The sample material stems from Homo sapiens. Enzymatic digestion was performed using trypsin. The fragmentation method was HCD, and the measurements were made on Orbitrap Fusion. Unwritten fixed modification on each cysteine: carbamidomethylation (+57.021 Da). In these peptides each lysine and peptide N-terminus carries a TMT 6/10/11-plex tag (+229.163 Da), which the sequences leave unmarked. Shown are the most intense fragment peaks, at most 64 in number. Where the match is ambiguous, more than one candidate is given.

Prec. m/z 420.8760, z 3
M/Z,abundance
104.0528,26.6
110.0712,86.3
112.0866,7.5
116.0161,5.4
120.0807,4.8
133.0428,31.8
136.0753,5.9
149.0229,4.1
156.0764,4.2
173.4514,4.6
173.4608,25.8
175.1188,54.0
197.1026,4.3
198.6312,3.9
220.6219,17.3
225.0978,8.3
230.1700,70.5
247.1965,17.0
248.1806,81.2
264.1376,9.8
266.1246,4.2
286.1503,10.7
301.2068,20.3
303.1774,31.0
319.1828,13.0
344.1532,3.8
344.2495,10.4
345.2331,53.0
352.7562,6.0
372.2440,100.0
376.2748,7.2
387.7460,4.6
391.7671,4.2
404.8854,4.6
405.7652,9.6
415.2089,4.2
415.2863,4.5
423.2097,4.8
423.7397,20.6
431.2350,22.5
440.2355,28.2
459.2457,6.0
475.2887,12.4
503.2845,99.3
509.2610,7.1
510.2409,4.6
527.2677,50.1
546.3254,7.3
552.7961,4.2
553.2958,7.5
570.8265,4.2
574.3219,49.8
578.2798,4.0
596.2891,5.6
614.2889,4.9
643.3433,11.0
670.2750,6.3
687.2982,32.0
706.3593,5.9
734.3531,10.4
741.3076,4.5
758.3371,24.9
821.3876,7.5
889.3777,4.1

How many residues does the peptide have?
It contains 9 residues.

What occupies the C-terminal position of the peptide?
Arginine (R).

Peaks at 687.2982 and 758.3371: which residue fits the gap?
A residue mass of 71.0371, that of alanine (A), matches the observed gap of 71.0389.

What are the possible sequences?
* AAMACSHQR: 99%

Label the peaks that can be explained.
175.1188 y1
303.1774 y2
440.2355 y3
220.6219 y3²⁺
527.2677 y4
264.1376 y4²⁺
687.2982 y5
344.1532 y5²⁺
758.3371 y6
889.3777 y7
301.2068 b1
372.2440 b2
503.2845 b3
574.3219 b4
734.3531 b5
821.3876 b6
286.1503 y2-NH3
423.2097 y3-NH3
509.2610 y4-H2O
510.2409 y4-NH3
670.2750 y5-NH3
741.3076 y6-NH3
344.2495 a2
475.2887 a3
546.3254 a4
706.3593 a5
197.1026 internal-SH-CO
225.0978 internal-SH
266.1246 internal-HQ
104.0528 imm M
110.0712 imm H
112.0866 imm R-NH3
133.0428 imm C(cam)
230.1700 whole tag

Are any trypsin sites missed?
None were missed.

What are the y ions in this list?
y1, y2, y3, y4, y5, y6 and y7.

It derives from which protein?
Hyaluronidase-3 (HYAL3, O43820), residues 352 to 360.

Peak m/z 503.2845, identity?
Peak m/z 503.2845 -> b3: the first 3 residues (AAM), charge 1+.